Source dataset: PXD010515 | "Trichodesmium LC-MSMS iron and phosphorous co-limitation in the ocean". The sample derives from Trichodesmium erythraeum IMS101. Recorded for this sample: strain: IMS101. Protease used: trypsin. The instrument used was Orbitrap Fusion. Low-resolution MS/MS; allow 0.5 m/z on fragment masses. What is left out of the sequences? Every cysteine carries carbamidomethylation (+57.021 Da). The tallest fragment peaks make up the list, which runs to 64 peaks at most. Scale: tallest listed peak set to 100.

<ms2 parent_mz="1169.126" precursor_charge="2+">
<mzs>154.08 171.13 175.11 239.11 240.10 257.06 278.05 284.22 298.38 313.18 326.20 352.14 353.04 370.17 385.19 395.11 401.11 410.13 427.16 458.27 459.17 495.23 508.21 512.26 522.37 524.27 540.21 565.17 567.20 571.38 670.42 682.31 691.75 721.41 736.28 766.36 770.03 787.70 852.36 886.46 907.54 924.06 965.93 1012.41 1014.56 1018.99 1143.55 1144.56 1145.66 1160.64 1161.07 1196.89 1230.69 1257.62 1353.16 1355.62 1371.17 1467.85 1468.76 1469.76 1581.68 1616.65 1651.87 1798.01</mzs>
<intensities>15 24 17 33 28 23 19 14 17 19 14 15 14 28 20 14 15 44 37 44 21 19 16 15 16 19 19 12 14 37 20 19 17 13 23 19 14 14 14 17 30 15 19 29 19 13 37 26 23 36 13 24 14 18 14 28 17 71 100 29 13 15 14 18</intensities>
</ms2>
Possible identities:
#1 QQLGLESNPNIEQSEVIGIIR (0.99)
Modified residues: none | Molecular formula: C100H169N29O35 | Monoisotopic mass: 2336.2336 Da | Backbone bonds with an ion: 14 of 20 | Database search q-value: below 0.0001 | Protein: Dynamin N-terminal domain-containing protein (Tery_4018, Q10XI8) | Protein positions: 116-136 | Organism: Trichodesmium erythraeum | Precursor neutral mass: 2336.237 Da | Residues the ladder does not order: E6-S7, P9-I11, S14-E15
Annotated peaks: 175.11: y1; 239.11: b2-H2O; 257.06: b2; 352.14: b3-H2O; 370.17: b3; 401.11: y3; 410.13: b4-NH3; 427.16: b4; 458.27: y4; 512.26: a5; 522.37: b5-H2O; 540.21: b5; 571.38: y5; 670.42: y6; 852.36: b8-H2O; 886.46: y8; 1014.56: y9; 1143.55: y10; 1144.56: y10 isotope; 1467.85: y13; 1581.68: y14; 1651.87: y15-NH3; 1798.01: y16